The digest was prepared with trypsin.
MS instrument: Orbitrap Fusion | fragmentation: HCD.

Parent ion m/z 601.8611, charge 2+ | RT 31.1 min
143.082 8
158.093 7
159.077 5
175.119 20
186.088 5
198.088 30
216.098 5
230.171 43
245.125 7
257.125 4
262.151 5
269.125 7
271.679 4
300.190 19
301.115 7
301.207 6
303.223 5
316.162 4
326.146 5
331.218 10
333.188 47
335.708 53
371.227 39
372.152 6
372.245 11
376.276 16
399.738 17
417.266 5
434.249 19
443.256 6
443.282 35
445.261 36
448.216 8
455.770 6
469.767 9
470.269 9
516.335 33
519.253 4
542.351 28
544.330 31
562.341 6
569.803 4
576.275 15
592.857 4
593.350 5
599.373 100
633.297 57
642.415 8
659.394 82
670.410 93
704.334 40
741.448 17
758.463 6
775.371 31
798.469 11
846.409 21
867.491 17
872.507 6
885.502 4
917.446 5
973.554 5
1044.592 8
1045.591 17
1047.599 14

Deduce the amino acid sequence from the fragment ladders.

The precursor is at m/z 601.8611, its charge is 2+, and its neutral mass is 1201.708 Da.

y ions, from the C-terminus, starting at water plus a proton (19.018):
y1 376.276: +357.258 = K(+229.16)
y 562.341: +186.065 = a gap that fits W, or A + D, or E + G (order open)
y 659.394: +97.053 = P
y 758.463: +99.069 = V
y 872.507: +114.044 = N
Gap from the last y ion to MH+: 330.21 = T with the terminal +229.16

b ions in order from the N-terminus, measured from a proton (1.007):
b1 331.218: +330.211 = T with the terminal +229.16
b2 445.261: +114.043 = N
b3 544.330: +99.069 = V

What the steps support is (+229.16)-TNVP[186.065 Da]K(+229.16); they leave the rest open.

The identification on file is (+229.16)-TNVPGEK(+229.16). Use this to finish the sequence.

GE accounts for the 186.065 gap (calc. 186.064).
The whole peptide comes to 1201.707 Da, against 1201.708 measured.

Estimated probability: 0.98
Annotated peaks:
m/z 230.171: cleaved tag
m/z 303.223: a1
m/z 331.218: b1
m/z 376.276: y1
m/z 417.266: a2
m/z 445.261: b2
m/z 516.335: a3
m/z 544.330: b3
m/z 562.341: y3
m/z 592.857: parent-H2O²⁺
m/z 593.350: parent-NH3²⁺
m/z 659.394: y4
m/z 758.463: y5
m/z 872.507: y6
Probably mixed in: (+229.16)-AAAVGAAGSAAAAGGADASR (3+), giving y1 175.119, y2 262.151, y3 333.188, b2 372.245, b3 443.282, y4 448.216, y5 519.253, b4 542.351, y6 576.275, b5 599.373, y7 633.297, b6 670.410, y8 704.334, b7 741.448, y9 775.371, b8 798.469, y10 846.409, b9 885.502, y11 917.446